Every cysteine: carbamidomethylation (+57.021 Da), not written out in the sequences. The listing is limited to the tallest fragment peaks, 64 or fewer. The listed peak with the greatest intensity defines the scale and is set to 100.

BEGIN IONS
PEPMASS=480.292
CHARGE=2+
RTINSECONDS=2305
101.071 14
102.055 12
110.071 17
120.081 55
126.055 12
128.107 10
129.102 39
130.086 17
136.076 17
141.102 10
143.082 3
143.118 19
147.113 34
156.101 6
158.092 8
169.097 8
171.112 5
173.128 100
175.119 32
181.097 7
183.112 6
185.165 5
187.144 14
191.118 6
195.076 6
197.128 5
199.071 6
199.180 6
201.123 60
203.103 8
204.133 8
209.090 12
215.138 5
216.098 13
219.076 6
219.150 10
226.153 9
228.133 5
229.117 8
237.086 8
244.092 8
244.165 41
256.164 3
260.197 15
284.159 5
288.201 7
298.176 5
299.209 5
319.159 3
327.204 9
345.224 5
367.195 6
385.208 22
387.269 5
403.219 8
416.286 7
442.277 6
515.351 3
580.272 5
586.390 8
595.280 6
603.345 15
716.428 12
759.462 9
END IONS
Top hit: TVTTISIPK
P(correct): 0.99
Mods: none | Molecular formula: C43H78N10O14 | Monoisotopic mass: 958.5699 Da | Share of listed intensity explained: 45% | Species: Phaeodactylum tricornutum | Neutral mass: 958.569 Da
Assigned peaks:
* 147.113 = y1
* 244.165 = y2
* 759.462 = y7
* 201.123 = b2
* 403.219 = b4
* 603.345 = b6
* 716.428 = b7
* 129.102 = y1-H2O
* 130.086 = y1-NH3
* 226.153 = y2-H2O
* 183.112 = b2-H2O
* 284.159 = b3-H2O
* 385.208 = b4-H2O
* 173.128 = a2
* 298.176 = internal SIP

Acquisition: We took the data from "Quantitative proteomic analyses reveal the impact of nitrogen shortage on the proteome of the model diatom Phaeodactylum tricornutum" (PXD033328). The sample derives from Phaeodactylum tricornutum. The enzyme used for digestion was trypsin. The mass spectrometer used was Q Exactive HF, with HCD as the fragmentation method.